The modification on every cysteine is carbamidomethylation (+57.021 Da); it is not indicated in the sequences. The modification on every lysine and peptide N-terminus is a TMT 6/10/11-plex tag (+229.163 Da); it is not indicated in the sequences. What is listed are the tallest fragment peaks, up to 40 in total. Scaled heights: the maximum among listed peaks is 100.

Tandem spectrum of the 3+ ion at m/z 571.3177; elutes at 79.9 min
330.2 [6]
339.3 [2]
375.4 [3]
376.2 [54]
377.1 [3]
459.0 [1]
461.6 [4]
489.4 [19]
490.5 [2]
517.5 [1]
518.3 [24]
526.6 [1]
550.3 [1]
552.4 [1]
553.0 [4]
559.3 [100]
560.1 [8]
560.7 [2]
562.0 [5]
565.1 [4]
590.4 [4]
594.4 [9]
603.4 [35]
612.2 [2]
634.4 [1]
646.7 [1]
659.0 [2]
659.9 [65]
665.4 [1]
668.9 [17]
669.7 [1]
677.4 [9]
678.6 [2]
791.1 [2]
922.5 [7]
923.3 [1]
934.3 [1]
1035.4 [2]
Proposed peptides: {"MALDDM[+15.9949]ISTLK": "98%"}
Calculated mass: 1710.9302 Da
Share of listed intensity explained: 63%
Cleavages seen: 5 of 10
Protein's organism: Mus musculus
Fragment matches:
y1	376.2
y2	489.4
y3	590.4
y4	677.4
b6	922.5
b6++	461.6
b7++	518.3
b8++	562.0
b9++	612.2
b10++	668.9
b8-H2O++	553.0
b9-H2O++	603.4
b10-H2O++	659.9
y1 isotope	377.1
y2 isotope	490.5
b6 isotope	923.3

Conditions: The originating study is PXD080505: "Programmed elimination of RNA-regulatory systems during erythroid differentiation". The study covers Homo sapiens and Mus musculus. The proteins were cleaved with trypsin. The technique used to fragment the peptides was CID. The fragment scans are low resolution (about ±0.5 m/z).